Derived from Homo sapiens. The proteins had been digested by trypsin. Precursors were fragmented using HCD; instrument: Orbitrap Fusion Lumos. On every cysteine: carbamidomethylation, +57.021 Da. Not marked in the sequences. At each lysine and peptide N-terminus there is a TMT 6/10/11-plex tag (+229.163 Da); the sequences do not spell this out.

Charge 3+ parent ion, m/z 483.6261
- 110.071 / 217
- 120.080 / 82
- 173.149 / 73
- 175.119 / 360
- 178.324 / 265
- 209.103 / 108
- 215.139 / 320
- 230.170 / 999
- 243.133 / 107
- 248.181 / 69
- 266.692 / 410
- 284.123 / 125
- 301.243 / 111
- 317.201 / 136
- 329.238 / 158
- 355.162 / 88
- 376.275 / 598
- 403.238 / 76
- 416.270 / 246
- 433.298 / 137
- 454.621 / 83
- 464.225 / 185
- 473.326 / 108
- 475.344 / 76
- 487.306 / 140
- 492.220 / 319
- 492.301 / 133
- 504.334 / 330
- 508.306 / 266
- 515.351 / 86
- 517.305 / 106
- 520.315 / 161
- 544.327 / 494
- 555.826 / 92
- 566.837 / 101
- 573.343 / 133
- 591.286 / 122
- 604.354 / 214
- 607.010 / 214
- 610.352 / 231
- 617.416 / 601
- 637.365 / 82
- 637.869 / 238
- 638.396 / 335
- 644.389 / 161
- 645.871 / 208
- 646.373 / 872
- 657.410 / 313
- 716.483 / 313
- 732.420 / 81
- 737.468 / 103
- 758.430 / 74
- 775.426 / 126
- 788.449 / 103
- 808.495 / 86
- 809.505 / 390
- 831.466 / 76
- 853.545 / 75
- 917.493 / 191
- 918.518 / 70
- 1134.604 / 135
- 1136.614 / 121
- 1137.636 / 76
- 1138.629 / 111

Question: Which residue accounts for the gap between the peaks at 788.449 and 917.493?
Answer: Observed difference: 129.044. Matching residue: glutamate (E). Residue mass: 129.043.

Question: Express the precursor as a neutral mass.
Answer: 1447.856 Da, i.e. (m/z − 1.00728) × 3.

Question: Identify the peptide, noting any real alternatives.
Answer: SVQLMEKR
Match confidence: 0.99
Close rivals: -

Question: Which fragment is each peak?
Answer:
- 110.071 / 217 n/a
- 120.080 / 82 n/a
- 173.149 / 73 n/a
- 175.119 / 360 y(1)
- 178.324 / 265 n/a
- 209.103 / 108 n/a
- 215.139 / 320 n/a
- 230.170 / 999 cleaved tag
- 243.133 / 107 n/a
- 248.181 / 69 n/a
- 266.692 / 410 y(2)++
- 284.123 / 125 n/a
- 301.243 / 111 n/a
- 317.201 / 136 b(1)
- 329.238 / 158 n/a
- 355.162 / 88 n/a
- 376.275 / 598 n/a
- 403.238 / 76 n/a
- 416.270 / 246 b(2)
- 433.298 / 137 n/a
- 454.621 / 83 n/a
- 464.225 / 185 n/a
- 473.326 / 108 n/a
- 475.344 / 76 n/a
- 487.306 / 140 n/a
- 492.220 / 319 n/a
- 492.301 / 133 n/a
- 504.334 / 330 n/a
- 508.306 / 266 n/a
- 515.351 / 86 y(2)-NH3
- 517.305 / 106 y(6)++
- 520.315 / 161 n/a
- 544.327 / 494 b(3)
- 555.826 / 92 n/a
- 566.837 / 101 y(7)++
- 573.343 / 133 n/a
- 591.286 / 122 n/a
- 604.354 / 214 n/a
- 607.010 / 214 n/a
- 610.352 / 231 n/a
- 617.416 / 601 n/a
- 637.365 / 82 n/a
- 637.869 / 238 n/a
- 638.396 / 335 n/a
- 644.389 / 161 y(3)-NH3
- 645.871 / 208 n/a
- 646.373 / 872 n/a
- 657.410 / 313 b(4)
- 716.483 / 313 n/a
- 732.420 / 81 n/a
- 737.468 / 103 n/a
- 758.430 / 74 n/a
- 775.426 / 126 y(4)-NH3
- 788.449 / 103 b(5)
- 808.495 / 86 n/a
- 809.505 / 390 n/a
- 831.466 / 76 n/a
- 853.545 / 75 n/a
- 917.493 / 191 b(6)
- 918.518 / 70 n/a
- 1134.604 / 135 n/a
- 1136.614 / 121 n/a
- 1137.636 / 76 n/a
- 1138.629 / 111 n/a